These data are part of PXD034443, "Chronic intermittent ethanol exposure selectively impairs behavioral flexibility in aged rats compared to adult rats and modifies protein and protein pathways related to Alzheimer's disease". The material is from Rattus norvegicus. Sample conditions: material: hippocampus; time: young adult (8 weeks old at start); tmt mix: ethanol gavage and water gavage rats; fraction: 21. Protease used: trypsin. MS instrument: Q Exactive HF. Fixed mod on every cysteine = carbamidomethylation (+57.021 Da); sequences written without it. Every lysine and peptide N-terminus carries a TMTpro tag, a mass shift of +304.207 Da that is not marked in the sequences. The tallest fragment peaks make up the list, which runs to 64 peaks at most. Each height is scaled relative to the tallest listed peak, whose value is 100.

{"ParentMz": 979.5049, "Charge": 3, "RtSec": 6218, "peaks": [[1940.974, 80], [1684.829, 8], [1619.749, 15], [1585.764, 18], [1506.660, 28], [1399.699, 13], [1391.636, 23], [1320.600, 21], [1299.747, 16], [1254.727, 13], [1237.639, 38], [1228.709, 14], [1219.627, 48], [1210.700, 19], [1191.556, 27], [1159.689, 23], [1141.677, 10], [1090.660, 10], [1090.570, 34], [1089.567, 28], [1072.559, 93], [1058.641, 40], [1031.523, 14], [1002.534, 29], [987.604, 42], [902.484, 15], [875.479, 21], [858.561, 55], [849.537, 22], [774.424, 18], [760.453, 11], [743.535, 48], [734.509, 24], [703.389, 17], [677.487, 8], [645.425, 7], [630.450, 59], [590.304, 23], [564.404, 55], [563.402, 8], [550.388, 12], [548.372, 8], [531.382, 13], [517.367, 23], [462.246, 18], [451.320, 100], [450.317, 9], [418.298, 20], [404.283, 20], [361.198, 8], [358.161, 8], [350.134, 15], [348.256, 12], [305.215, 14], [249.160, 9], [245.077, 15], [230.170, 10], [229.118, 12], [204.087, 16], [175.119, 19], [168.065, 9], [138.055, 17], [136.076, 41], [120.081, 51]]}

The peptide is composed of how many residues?
A total of 23 residues.

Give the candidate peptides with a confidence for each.
VLILDEATSALDAECEQALQTWR
Conf.: 0.99

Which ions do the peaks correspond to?
175.119: y1 | 305.215: cleaved tag | 358.161: LDE internal | 361.198: y2 | 404.283: b1 | 462.246: y3 | 517.367: b2 | 590.304: y4 | 630.450: b3 | 703.389: y5 | 743.535: b4 | 774.424: y6 | 858.561: b5 | 902.484: y7 | 987.604: b6 | 1031.523: y8 | 1058.641: b7 | 1141.677: b8-H2O | 1159.689: b8 | 1191.556: y9 | 1228.709: b9-H2O | 1299.747: b10-H2O | 1320.600: y10 | 1391.636: y11 | 1506.660: y12 | 1619.749: y13

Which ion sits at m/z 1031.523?
The signal at m/z 1031.523 is annotated y8: the last 8 residues (EQALQTWR), charge 1+.

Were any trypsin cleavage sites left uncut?
Zero.

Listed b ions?
b1, b2, b3, b4, b5, b6, b7 and b8.

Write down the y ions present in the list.
y1, y2, y3, y4, y5, y6, y7, y8, y9, y10, y11, y12 and y13.